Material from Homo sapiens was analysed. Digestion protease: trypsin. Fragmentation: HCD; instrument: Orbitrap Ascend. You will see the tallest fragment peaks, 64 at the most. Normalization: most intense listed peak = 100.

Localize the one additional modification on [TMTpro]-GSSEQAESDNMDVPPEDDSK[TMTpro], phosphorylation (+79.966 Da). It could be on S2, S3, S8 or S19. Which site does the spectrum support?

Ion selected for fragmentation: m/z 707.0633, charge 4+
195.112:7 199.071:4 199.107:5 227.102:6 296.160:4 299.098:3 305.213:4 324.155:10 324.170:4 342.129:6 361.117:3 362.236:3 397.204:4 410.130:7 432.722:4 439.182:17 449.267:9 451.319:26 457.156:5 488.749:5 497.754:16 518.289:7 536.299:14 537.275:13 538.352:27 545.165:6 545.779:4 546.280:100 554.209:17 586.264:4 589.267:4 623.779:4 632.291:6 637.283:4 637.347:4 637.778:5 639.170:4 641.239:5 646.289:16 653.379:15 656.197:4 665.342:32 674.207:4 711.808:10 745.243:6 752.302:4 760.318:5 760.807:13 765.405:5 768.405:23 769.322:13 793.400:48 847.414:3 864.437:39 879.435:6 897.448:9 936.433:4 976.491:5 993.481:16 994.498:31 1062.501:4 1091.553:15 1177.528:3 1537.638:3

site: S8 | peptide: [TMTpro]-GSSEQAES[Phospho]DNMDVPPEDDSK[TMTpro]. Judged by b4 at 665.342, b5 at 793.400 and b6 at 864.437, the fit is to S8 and not to S3. The observation of b4 at 665.342, b5 at 793.400 and b6 at 864.437 is consistent with S8 and inconsistent with S2. y2 at 538.352, y7²⁺ at 546.280 and y6 at 994.498: consistent with S8, not with S19.

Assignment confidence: confident
Labelled peaks: y7²⁺ (546.280), b5 (793.400), b6 (864.437), b4 (665.342), y6 (994.498), y2 (538.352), y1 (451.319), y4 (768.405), int PPEDD (554.209), int PPED (439.182), b7 (993.481), y6²⁺ (497.754), y7 (1091.553), y3 (653.379), b3 (536.299), y7-H2O²⁺ (537.275), int PPE (324.155), b2 (449.267), y5 (897.448), b3-H2O (518.289), int PP (195.112), int PED (342.129), int PE (227.102), y5-H2O (879.435), y6-H2O²⁺ (488.749), int PE-CO (199.107), y6-H2O (976.491), a5 (765.405), int PEDD (457.156), int PPEDDS (641.239), a4 (637.347), b8-H3PO4 (1062.501), cleaved tag (305.213), b9-H3PO4 (1177.528), int DNM (361.117), b12-H3PO4 (1537.638), b6-NH3 (847.414), b1 (362.236)